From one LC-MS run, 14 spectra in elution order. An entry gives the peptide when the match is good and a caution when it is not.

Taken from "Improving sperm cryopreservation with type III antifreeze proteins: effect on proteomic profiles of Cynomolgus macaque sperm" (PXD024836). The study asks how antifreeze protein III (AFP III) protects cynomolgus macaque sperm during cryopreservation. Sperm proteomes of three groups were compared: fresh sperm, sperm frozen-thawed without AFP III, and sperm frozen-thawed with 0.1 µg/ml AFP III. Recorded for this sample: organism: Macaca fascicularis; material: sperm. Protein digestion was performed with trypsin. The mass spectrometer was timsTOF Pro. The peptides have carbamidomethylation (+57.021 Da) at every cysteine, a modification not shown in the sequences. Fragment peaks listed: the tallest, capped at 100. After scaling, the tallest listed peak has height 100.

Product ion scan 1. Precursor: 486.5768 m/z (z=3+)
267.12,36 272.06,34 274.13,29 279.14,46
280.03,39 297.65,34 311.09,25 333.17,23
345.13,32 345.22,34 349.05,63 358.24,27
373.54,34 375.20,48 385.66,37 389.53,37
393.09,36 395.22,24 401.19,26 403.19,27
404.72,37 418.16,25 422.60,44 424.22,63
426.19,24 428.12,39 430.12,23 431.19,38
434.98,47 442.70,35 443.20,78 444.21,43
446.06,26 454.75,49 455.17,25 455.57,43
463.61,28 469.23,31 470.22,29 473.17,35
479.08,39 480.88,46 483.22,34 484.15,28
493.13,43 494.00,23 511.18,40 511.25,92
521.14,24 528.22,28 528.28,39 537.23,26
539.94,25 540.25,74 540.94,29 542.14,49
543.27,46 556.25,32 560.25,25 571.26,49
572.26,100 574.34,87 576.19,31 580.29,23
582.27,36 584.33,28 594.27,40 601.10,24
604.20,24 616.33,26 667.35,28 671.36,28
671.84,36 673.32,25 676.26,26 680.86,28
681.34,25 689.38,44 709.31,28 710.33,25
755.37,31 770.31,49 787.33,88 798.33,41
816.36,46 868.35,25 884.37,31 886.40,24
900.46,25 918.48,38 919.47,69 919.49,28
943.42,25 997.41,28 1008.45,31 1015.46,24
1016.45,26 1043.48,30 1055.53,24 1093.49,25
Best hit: PAAYHQTDVQVTK, 0.50
Annotation:
574.34 → y5
540.25 → b5
375.20 → a4
689.38 → y6
528.28 → y9++
918.48 → y8
671.84 → y12-H2O++
442.70 → b8++
483.22 → b9-H2O++
556.25 → b10++
884.37 → b8
671.36 → y6-H2O
680.86 → y12++
403.19 → b4
1093.49 → b10-H2O
900.46 → y8-H2O
1055.53 → y9

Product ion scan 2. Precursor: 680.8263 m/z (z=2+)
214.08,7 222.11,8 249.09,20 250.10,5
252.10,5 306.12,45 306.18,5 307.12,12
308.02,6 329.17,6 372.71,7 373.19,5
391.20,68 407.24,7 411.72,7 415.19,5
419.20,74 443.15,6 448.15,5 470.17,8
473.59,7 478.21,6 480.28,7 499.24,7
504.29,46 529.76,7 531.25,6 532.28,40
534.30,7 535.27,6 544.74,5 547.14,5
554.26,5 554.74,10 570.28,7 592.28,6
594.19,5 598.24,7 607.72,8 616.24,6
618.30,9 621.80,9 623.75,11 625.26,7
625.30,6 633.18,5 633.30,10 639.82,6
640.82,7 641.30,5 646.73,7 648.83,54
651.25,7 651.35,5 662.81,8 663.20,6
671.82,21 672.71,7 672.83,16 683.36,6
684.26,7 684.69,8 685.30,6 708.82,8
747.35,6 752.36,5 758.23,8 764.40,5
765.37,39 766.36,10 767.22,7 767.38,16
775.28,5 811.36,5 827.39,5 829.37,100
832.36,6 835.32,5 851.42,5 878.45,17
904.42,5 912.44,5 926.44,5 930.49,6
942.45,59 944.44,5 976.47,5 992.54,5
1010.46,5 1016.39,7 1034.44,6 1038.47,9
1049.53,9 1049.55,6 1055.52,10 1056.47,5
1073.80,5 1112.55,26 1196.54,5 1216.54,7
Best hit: [Glu->pyro-Glu]-EHGLIFM[Oxidation]ETSAK, 0.70
Annotation:
829.37 → y7
419.20 → b4
391.20 → a4
942.45 → y8
648.83 → parent-CH4SO++
504.29 → a5
306.12 → b3
532.28 → b5
1112.55 → y10
671.82 → parent-H2O++
249.09 → b2
878.45 → y8-CH4SO
1055.52 → y9
1038.47 → b9-H2O
618.30 → y6-CH4SO
478.21 → b8++
535.27 → y5
625.30 → y11++
1056.47 → b9
415.19 → y7++
811.36 → y7-H2O
1196.54 → b11-H2O

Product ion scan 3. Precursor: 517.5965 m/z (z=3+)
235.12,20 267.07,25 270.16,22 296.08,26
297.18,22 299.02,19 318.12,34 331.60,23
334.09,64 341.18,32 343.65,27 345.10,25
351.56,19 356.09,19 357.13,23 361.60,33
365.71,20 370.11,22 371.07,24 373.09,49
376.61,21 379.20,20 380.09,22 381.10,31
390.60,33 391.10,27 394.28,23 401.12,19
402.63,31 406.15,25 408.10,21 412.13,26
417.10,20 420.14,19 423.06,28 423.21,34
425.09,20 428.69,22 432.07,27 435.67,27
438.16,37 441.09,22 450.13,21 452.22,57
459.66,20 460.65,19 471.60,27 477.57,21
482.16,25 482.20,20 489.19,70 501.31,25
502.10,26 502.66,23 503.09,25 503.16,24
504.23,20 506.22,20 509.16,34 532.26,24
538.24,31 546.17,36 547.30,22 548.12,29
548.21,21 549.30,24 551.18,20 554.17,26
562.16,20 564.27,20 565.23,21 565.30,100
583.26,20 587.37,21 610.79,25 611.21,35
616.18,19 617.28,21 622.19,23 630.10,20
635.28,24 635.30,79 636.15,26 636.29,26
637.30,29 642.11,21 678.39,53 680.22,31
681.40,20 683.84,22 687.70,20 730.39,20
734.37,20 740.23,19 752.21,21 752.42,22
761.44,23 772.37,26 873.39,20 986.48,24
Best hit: SVHQIITHPDFEK, 0.99
Molecular formula: C70H107N19O21 | Calculated monoisotopic mass: 1549.7889 Da | Precursor mass error: -13.7 ppm | Matched intensity: 19% | Bonds covered: 7 of 12 | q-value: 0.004 | Stretches of unproven order: S1-Q4, F11-K13
Annotation:
565.30 → b5
635.30 → y5
452.22 → b4
678.39 → b6
423.21 → y3
538.24 → y4
772.37 → y6
986.48 → y8
761.44 → b7-H2O
428.69 → y7-NH3++
547.30 → b5-H2O
617.28 → y5-H2O
873.39 → y7

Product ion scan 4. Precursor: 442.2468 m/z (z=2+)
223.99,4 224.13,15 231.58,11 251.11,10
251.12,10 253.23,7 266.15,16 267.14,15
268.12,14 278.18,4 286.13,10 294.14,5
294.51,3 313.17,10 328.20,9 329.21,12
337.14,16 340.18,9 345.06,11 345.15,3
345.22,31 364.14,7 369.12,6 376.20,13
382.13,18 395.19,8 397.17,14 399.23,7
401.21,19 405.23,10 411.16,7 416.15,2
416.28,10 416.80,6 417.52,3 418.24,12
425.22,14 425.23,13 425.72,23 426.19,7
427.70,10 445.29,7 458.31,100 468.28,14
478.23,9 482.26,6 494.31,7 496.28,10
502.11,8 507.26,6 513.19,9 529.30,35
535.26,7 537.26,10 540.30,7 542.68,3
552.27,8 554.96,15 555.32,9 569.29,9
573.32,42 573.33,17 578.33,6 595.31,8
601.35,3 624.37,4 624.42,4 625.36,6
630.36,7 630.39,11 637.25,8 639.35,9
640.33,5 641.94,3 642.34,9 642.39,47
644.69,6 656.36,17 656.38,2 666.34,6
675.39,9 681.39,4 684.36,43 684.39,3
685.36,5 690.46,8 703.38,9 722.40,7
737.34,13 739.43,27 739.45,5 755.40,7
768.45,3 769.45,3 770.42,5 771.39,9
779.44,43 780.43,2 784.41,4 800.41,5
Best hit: NLT[Dehydrated]DIGIR, 0.35
Annotation:
458.31 → y4
345.22 → y3
573.33 → y5
555.32 → y5-H2O
328.20 → y3-NH3
639.35 → y6-NH3
426.19 → b4
294.14 → b3-NH3
769.45 → y7
656.38 → y6

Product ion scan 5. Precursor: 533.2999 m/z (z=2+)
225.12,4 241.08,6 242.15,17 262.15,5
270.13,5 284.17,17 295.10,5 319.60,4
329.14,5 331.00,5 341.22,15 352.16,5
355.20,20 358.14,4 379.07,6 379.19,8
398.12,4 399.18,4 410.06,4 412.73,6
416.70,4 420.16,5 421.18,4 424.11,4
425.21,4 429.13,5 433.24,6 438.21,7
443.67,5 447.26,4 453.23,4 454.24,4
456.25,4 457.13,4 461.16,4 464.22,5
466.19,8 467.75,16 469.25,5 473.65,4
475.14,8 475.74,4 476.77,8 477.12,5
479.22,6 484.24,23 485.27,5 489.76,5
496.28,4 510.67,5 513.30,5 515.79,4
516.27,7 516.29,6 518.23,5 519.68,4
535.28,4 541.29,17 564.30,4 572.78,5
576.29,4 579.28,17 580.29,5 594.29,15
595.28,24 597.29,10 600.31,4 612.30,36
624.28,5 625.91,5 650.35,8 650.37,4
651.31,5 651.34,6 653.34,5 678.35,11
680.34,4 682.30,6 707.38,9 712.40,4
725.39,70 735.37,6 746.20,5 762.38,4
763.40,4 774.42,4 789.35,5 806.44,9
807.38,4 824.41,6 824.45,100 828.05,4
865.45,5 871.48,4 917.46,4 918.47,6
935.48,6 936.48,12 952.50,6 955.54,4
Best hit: LQVLQEAHK, 0.99
Molecular formula: C47H80N14O14 | Calculated monoisotopic mass: 1064.5978 Da | Precursor mass error: -11.8 ppm | Matched intensity: 47% | Bonds covered: 7 of 8 | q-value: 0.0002 | Stretches of unproven order: H8-K9
Annotation:
824.45 → y7
725.39 → y6
612.30 → y5
595.28 → y5-NH3
484.24 → y4
355.20 → y3
284.17 → y2
242.15 → b2
467.75 → y8-H2O++
341.22 → b3
594.29 → y5-H2O
806.44 → y7-H2O
707.38 → y6-H2O
935.48 → y8-NH3
952.50 → y8
412.73 → y7++
329.14 → internal QEA

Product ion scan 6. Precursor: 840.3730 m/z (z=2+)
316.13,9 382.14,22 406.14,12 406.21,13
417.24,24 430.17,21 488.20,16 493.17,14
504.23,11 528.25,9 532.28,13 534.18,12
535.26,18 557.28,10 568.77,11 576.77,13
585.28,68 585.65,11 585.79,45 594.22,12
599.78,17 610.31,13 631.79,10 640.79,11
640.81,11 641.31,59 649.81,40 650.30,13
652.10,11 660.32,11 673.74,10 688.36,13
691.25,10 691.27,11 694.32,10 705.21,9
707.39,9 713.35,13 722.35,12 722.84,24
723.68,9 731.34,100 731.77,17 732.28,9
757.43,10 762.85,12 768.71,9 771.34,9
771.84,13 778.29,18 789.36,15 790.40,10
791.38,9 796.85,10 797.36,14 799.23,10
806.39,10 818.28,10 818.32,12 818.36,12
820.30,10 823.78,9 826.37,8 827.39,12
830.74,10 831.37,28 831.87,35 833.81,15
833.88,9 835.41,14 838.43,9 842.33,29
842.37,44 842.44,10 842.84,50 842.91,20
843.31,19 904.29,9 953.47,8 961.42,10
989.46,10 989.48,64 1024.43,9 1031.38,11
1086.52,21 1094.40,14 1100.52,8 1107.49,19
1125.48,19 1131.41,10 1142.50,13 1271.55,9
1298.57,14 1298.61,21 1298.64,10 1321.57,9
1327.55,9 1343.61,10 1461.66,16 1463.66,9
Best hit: SMYE[Dehydrated]TPSLEQDLER, 0.45 / SMYET[Dehydrated]PSLEQDLER, 0.45
The fragments leave the site open.
Annotation under the best match:
731.34 → y12++
585.28 → y10-H2O++
989.48 → y8
641.31 → y11-NH3++
585.79 → y10-NH3++
649.81 → y11++
831.87 → parent-NH3++
831.37 → parent-H2O++
417.24 → y3
722.84 → y12-NH3++
382.14 → b3
1086.52 → y9
1298.61 → y11
535.26 → y9-NH3++
778.29 → b7
1461.66 → y12
789.36 → y6
797.36 → y13++ M+1
493.17 → b4
532.28 → y4
594.22 → b5
722.35 → y12-H2O++
406.14 → internal MYE[Dehydrated]
660.32 → y5
691.27 → b6
640.81 → y11-H2O++
796.85 → y13++
771.34 → y6-H2O

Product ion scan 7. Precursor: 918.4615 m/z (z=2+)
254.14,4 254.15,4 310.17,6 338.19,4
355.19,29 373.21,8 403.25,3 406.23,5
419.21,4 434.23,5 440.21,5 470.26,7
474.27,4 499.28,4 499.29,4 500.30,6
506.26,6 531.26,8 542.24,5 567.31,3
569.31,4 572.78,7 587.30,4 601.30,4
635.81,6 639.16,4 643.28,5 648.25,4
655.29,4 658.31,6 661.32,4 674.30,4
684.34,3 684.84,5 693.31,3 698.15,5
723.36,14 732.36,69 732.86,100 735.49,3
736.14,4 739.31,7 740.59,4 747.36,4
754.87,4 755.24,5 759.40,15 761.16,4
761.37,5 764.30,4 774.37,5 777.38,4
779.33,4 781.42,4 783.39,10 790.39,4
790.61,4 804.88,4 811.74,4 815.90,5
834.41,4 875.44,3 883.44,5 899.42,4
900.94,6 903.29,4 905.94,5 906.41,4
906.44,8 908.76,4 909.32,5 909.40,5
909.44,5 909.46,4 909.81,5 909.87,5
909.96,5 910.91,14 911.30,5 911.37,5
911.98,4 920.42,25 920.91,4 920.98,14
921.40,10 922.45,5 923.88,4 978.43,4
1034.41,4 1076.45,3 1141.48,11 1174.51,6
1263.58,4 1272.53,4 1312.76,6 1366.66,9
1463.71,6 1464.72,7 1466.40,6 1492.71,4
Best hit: AVTTPPPSYYPYPNLR, 0.65
Annotation:
732.86 → y12++ M+1
732.36 → y12++
355.19 → b4-H2O
759.40 → y6
723.36 → y12-H2O++
1366.66 → y11
373.21 → b4
1464.72 → y12 M+1
470.26 → b5
1463.71 → y12
909.96 → parent-NH3++
922.45 → y7
774.37 → y13-NH3++
499.29 → y4
909.46 → parent-H2O++
254.15 → b3-H2O
567.31 → b6

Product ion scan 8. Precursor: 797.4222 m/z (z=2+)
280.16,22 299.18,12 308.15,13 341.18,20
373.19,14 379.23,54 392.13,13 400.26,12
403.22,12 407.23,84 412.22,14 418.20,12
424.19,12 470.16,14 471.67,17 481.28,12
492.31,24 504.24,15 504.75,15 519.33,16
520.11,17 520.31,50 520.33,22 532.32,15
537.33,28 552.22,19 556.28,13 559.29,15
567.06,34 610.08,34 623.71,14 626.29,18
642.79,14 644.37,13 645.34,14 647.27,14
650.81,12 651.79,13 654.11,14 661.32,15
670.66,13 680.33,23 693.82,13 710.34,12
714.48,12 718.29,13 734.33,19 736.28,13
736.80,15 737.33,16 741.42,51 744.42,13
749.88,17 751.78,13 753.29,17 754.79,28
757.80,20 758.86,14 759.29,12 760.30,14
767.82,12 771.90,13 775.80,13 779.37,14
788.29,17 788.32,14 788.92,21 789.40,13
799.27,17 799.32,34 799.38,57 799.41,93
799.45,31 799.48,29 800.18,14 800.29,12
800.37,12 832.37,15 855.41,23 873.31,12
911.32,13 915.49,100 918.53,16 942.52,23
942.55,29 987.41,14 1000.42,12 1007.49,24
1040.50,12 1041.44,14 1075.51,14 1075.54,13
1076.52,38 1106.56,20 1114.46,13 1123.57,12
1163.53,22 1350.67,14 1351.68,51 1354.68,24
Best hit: QPVVICS[Dehydrated]SPGVMLPK, 0.15 / QPVVICSS[Dehydrated]PGVMLPK, 0.15
The fragments leave the site open.
Annotation under the best match:
407.23 → b4-NH3
741.42 → y7
1351.68 → y13-NH3
520.31 → b5-NH3
537.33 → b5
1007.49 → b10
680.33 → b6-NH3
1106.56 → b11
519.33 → b5-H2O
1350.67 → b13
644.37 → y6

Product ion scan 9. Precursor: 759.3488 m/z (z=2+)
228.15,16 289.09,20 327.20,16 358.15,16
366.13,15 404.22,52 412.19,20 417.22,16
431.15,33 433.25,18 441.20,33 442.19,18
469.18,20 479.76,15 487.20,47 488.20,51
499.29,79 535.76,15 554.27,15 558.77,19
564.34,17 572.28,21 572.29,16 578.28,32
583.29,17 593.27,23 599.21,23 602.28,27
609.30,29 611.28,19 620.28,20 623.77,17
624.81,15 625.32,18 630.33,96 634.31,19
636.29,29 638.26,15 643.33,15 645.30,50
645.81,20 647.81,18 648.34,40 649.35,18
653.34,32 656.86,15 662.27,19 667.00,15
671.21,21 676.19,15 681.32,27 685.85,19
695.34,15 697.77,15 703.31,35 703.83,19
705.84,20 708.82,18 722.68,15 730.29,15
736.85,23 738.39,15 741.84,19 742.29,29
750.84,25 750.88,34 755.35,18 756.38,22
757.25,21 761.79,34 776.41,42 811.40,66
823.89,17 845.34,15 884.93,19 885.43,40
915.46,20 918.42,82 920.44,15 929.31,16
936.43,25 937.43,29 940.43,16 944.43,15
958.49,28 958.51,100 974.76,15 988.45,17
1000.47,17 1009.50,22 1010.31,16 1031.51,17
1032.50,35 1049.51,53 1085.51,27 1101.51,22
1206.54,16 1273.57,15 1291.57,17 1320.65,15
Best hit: LDEE[Dehydrated]LCQMLTQR, 0.80 / LDE[Dehydrated]ELCQMLTQR, 0.05
The fragments leave the site open.
Annotation under the best match:
630.33 → y5-H2O
918.42 → y7-H2O
499.29 → y4-H2O
1049.51 → y8
404.22 → y3
645.30 → y10++
776.41 → y6
648.34 → y5
937.43 → y7 M+1
636.29 → y10-H2O++
742.29 → b6
750.84 → parent-NH3++
936.43 → y7
469.18 → b4
1031.51 → y8-H2O
358.15 → b3

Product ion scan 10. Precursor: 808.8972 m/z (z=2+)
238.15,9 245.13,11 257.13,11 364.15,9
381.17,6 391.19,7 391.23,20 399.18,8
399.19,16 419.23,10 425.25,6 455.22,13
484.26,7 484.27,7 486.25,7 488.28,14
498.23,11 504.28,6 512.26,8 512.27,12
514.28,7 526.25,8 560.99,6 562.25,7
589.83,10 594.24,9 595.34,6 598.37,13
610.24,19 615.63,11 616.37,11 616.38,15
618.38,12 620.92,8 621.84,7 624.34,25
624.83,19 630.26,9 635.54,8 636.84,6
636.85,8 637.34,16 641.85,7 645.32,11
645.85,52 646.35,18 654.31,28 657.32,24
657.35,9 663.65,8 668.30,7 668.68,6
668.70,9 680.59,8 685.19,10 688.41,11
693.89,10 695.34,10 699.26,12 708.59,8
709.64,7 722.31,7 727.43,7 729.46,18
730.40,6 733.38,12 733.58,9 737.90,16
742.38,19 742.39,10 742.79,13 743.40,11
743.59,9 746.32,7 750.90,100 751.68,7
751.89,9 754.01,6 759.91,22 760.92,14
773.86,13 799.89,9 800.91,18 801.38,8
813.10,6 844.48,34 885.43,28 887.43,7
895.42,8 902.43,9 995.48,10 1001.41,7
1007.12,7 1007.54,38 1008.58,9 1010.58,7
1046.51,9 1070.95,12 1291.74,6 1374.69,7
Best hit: DLTS[Phospho]IYDIKPFPK, 0.80 / DLT[Phospho]SIYDIKPFPK, 0.20
The fragments leave the site open.
Annotation under the best match:
645.85 → y11-H3PO4++
1007.54 → y8
844.48 → y7
759.91 → parent-H3PO4++
391.23 → y3
610.24 → b5
742.38 → y12-H2O++
729.46 → y6
399.19 → b4-H3PO4
616.38 → y5
488.28 → y4
512.27 → b5-H3PO4
799.89 → parent-H2O++
1001.41 → b8
595.34 → y10-H3PO4++
504.28 → y8++

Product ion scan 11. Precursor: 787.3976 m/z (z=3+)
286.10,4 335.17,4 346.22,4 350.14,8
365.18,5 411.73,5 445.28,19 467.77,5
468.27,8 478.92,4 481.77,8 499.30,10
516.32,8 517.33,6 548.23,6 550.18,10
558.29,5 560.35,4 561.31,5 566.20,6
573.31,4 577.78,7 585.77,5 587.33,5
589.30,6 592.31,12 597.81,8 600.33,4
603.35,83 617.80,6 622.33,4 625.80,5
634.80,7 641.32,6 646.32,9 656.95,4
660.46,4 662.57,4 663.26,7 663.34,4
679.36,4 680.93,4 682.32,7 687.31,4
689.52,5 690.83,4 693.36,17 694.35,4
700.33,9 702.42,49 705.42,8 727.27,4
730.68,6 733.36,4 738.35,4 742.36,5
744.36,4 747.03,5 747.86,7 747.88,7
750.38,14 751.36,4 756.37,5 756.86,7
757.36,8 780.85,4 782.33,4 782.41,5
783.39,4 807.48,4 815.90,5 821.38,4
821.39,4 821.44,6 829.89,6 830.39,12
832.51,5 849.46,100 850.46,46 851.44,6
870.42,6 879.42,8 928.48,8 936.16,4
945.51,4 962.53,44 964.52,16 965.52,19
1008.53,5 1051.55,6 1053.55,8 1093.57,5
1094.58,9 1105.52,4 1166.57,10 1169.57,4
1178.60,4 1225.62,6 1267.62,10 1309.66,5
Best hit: NLHNITGVLMTDSDFVSAVK[Carbamyl]R, 0.90
Molecular formula: C101H166N30O33S | Calculated monoisotopic mass: 2359.1954 Da | Precursor mass error: -10.4 ppm | Matched intensity: 57% | Bonds covered: 15 of 20 | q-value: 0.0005 | Stretches of unproven order: N1-I5, K20-R21
Annotation:
849.46 → b8
603.35 → y5
702.42 → y6
962.53 → b9
445.28 → y3
965.52 → y8 M+1
693.36 → b6
964.52 → y8
750.38 → b7
592.31 → b5
830.39 → b15++ M+1
1267.62 → y11
499.30 → y4-NH3
1166.57 → y10
646.32 → b12-H2O++
481.77 → b9++
879.42 → b16++
597.81 → b11++
516.32 → y4
747.86 → b14-NH3++
829.89 → b15++
870.42 → b16-H2O++
1051.55 → y9
589.30 → b11-NH3++
756.37 → b14++
1093.57 → b10
625.80 → y11-NH3++
1309.66 → b12
945.51 → b9-NH3
346.22 → y2
690.83 → y12-H2O++
821.38 → b15-NH3++
733.36 → b7-NH3

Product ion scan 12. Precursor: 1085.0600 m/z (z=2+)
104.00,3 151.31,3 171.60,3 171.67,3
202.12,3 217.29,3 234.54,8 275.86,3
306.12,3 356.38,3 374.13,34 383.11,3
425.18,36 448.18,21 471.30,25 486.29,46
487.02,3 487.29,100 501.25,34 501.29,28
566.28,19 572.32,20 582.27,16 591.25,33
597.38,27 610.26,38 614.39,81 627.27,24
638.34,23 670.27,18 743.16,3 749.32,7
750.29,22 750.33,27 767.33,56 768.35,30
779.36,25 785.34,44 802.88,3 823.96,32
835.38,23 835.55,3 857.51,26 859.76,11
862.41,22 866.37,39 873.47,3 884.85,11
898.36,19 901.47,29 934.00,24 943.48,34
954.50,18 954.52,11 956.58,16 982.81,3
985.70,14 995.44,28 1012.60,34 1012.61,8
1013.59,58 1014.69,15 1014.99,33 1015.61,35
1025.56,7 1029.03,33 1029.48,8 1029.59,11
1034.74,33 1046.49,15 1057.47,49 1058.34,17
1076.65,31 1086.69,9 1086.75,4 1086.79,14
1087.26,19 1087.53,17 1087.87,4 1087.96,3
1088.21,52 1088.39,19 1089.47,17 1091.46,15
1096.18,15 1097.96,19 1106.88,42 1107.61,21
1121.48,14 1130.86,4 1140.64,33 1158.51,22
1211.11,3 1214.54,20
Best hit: NFYTTSAMLQGVLEKPLEK, 0.95
Molecular formula: C98H157N23O30S | Calculated monoisotopic mass: 2168.1187 Da | Precursor mass error: -6.1 ppm | Matched intensity: 23% | Bonds covered: 9 of 18 | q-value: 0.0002 | Stretches of unproven order: N1-F2, S6-A7, M8-L9, V12-E14, P16-K19
Annotation:
614.39 → y5
767.33 → b7-H2O
486.29 → y4
785.34 → b7
610.26 → b5-NH3
425.18 → b3
1012.60 → y9
1140.64 → y10
627.27 → b5
1214.54 → b11
898.36 → b8-H2O
954.50 → y17++
1029.48 → b9

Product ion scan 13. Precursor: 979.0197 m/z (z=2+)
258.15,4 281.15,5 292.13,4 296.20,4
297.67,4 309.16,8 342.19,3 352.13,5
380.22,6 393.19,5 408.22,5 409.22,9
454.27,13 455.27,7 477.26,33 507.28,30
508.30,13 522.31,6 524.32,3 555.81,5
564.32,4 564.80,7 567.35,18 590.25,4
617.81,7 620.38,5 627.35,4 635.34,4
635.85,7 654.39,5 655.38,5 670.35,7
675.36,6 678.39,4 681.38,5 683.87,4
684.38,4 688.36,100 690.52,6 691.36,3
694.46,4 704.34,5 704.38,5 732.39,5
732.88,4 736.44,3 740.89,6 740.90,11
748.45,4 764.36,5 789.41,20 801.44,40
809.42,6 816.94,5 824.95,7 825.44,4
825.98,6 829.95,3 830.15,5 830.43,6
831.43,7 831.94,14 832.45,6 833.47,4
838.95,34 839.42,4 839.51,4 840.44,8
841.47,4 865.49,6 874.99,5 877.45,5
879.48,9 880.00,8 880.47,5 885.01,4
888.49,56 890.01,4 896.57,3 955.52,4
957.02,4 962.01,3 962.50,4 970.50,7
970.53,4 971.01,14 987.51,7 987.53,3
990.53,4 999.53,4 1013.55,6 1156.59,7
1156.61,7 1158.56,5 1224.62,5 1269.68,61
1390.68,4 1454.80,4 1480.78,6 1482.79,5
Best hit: RTPVLSSQTWLPNPVVY, 0.99
Molecular formula: C91H141N23O25 | Calculated monoisotopic mass: 1956.0469 Da | Precursor mass error: -11.3 ppm | Matched intensity: 57% | Bonds covered: 12 of 16 | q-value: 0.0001 | Stretches of unproven order: R1-T2, P3-V4, S7-T9
Annotation:
688.36 → y6
1269.68 → b11
888.49 → b16++
801.44 → y7
838.95 → b15++
477.26 → y4
507.28 → internal PNPVV
789.41 → b14++
567.35 → b5
454.27 → b4
740.90 → b13++
879.48 → b16-H2O++
970.50 → y8-NH3
1156.61 → b10
830.43 → b15-NH3++
1480.78 → b13
675.36 → b12-NH3++
380.22 → y3
281.15 → y2
654.39 → b6
732.39 → b13-NH3++
1390.68 → y12
635.34 → b11++
970.53 → b9
684.38 → b12++ M+1
683.87 → b12++
258.15 → b2
829.95 → b15-H2O++
987.53 → y8

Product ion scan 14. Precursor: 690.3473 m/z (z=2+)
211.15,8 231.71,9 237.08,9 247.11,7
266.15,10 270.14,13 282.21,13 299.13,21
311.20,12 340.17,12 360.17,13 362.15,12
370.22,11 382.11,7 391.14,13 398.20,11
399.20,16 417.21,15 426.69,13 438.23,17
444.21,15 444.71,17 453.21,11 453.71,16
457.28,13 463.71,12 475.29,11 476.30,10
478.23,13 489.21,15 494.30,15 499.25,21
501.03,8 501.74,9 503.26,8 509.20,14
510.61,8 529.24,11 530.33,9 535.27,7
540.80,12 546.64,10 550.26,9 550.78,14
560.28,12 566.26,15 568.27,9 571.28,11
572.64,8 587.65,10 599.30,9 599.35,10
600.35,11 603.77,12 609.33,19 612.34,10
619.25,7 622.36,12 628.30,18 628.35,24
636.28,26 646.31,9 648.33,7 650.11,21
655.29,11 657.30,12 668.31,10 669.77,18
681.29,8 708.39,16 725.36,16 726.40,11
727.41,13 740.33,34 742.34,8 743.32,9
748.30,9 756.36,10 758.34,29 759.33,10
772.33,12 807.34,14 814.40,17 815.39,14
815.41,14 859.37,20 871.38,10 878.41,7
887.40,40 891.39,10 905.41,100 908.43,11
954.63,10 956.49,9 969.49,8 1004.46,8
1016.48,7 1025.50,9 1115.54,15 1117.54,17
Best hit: TQCVPATFPLVF, 0.80
Annotation:
905.41 → b8
887.40 → b8-H2O
740.33 → b7-H2O
758.34 → b7
417.21 → internal PATF
489.21 → b4
1115.54 → b10
457.28 → y4-H2O
270.14 → internal PAT
362.15 → a3
622.36 → y5
657.30 → b6
475.29 → y4